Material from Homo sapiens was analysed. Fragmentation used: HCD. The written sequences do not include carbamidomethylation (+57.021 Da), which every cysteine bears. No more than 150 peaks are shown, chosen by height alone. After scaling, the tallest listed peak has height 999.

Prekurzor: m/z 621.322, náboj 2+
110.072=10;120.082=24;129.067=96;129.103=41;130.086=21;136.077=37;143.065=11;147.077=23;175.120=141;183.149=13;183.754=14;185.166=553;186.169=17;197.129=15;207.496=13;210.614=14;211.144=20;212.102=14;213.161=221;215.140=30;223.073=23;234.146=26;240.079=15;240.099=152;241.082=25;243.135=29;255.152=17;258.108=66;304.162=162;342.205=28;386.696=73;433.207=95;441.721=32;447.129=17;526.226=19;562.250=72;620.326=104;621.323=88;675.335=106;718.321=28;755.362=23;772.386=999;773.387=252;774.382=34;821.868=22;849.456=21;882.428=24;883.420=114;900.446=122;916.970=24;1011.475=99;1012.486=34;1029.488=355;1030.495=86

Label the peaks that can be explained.
* 175.120 = y1 +R
* 304.162 = y2 +E
* 433.207 = y3 +E
* 562.250 = y4 +E
* 675.335 = y5 +L
* 772.386 = y6 +P
* 386.696 = y6 2+
* 900.446 = y7 +Q
* 1029.488 = y8 +E
* 213.161 = b2 +VI
* 342.205 = b3 +E
* 755.362 = y6-NH3
* 882.428 = y7-H2O
* 883.420 = y7-NH3
* 441.721 = y7-H2O 2+
* 1011.475 = y8-H2O
* 185.166 = a2
* 621.323 = prec 2+
* 183.149 = int(PL-CO)
* 211.144 = int(PL)
* 215.140 = int(IE-CO)
* 240.099 = int(EQ-H2O)
* 243.135 = int(IE)
* 258.108 = int(EQ)
* 186.169 = a2 13C
* 773.387 = y6 13C
* 1012.486 = y8-H2O 13C
* 1030.495 = y8 13C

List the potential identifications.
VIEQPLEEER
Posterior probability: 99%

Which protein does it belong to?
Intraflagellar transport protein 70B (IFT70B, Q8N4P2), residues 629 to 638 (other genes whose proteins hold it: 1).

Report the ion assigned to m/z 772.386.
The ion observed at m/z 772.386 is y6. It represents the last 6 residues (PLEEER), charge 1+.

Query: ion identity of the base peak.
m/z 772.386 is y6: the last 6 residues (PLEEER), charge 1+.

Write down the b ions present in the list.
b2 and b3.